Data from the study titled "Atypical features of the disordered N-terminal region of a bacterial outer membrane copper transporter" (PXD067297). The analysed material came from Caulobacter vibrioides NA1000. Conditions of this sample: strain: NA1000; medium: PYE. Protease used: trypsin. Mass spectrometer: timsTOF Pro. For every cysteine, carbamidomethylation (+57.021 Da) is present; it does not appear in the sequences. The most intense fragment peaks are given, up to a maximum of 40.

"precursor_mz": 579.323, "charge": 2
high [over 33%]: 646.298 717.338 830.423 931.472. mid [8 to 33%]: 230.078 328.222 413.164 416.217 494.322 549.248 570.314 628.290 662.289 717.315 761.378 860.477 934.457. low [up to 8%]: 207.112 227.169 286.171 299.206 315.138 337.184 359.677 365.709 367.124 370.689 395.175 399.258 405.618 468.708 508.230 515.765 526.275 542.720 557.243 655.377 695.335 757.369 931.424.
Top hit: LITIAPGEESK
Chance of being right: 99%
PTMs: none; Monoisotopic mass: 1156.6340 Da; Cleavages seen: 5 of 10; Observed mass: 1156.631 Da; Peptide ends: one end was not made by the enzyme; Order not fixed by the main ion series: G7-K11
Peak assignments:
549.248: y5
646.298: y6
717.338: y7
830.423: y8
931.472: y9
328.222: b3
628.290: y6-H2O
315.138: y6-NH3^2+
570.314: p-H2O^2+
399.258: int(ITIA)
413.164: int(PGEE)